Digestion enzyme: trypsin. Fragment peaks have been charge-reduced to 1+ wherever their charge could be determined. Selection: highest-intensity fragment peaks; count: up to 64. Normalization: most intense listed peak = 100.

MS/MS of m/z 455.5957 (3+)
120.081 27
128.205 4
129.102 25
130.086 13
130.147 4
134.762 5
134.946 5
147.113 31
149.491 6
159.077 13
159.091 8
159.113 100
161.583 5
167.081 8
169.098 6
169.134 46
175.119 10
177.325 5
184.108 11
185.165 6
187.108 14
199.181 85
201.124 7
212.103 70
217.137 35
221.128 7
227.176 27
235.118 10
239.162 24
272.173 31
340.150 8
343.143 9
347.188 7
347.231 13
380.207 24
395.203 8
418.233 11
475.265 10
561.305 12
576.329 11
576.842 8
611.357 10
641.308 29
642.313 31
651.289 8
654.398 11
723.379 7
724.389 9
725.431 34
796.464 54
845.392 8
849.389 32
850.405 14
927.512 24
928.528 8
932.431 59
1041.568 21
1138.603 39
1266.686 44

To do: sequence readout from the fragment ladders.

The neutral mass of the precursor (m/z 455.5957, 3+) is 1363.765 Da.

The y series goes from the C-terminus, and its starting value is water plus a proton (19.018):
y1 147.113: +128.095 = K
y3 347.231: +200.118 = a gap, perhaps L/I + S, or T + V
y? 654.398: +307.167 = a gap that this step does not resolve
y? 725.431: +71.033 = A
y? 796.464: +71.033 = A
y? 927.512: +131.048 = M
y? 1041.568: +114.056 = N
y? 1138.603: +97.035 = P
From the final y ion to the full peptide (MH+): 226.17 = a gap consistent with L/I + L/I

So far the sequence reads [gap 226.17]PNMAA[gap 307.167][gap 200.118]K, with masses in place of the unread parts.

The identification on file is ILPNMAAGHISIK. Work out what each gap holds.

IL accounts for the 226.17 gap (calc. 226.168).
GHI accounts for the 307.167 gap (calc. 307.164).
SI accounts for the 200.118 gap (calc. 200.116).
Whole peptide: calculated 1363.765 Da, measured 1363.765.

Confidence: 0.99
What each peak is: y1-H2O (129.102), y1-NH3 (130.086), y1 (147.113), a2 (199.181), b2 (227.176), internal-PNM (343.143), y3 (347.231), y11+++ (380.207), internal-GHIS (395.203), y6 (654.398), y7 (725.431), y8 (796.464), y9 (927.512), y10 (1041.568), y11 (1138.603)